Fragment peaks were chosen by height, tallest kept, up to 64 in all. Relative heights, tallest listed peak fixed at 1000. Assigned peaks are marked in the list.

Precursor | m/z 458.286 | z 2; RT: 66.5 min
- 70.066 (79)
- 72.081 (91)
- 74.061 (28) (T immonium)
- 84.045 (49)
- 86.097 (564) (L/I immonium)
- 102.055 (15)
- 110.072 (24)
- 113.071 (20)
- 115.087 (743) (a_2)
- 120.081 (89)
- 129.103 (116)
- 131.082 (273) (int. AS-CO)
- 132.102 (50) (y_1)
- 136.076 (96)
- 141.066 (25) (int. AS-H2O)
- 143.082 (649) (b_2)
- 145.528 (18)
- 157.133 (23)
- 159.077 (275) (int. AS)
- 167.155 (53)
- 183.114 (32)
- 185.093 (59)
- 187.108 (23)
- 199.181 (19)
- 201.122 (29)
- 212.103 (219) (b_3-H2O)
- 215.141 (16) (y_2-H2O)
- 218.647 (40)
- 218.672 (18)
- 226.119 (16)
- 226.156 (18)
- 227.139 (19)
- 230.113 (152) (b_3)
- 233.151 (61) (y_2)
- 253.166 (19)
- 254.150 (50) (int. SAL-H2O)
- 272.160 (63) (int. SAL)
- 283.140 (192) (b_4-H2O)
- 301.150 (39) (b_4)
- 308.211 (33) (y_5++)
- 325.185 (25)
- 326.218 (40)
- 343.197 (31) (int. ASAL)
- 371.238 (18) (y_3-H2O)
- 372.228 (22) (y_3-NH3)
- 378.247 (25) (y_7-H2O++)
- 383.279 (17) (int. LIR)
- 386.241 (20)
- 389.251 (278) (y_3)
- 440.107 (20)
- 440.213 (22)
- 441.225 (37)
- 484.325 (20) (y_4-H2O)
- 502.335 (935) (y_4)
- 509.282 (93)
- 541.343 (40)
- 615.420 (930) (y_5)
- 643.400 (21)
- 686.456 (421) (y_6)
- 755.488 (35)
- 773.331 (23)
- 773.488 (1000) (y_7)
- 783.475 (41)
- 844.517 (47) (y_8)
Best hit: AASALIRTL (prob. 0.99)
PTMs: none; Elemental formula: C40H74N12O12; Theoretical neutral mass: 914.5549 Da; Share of listed intensity explained: 84%; Cleavages seen: 8 of 8; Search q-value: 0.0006; From protein: Serine/threonine-protein kinase ATR (ATR, Q13535); Protein positions: 1009-1017; Species: Homo sapiens; Precursor neutral mass: 914.557 Da; Stretches of unproven order: none

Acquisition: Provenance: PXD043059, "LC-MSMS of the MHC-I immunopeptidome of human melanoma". The sample analysed here came from Homo sapiens. Experimental condition: extract: MHC class I immunoprecipitated peptides. The samples were not digested with a protease. These spectra were measured on orbitrap.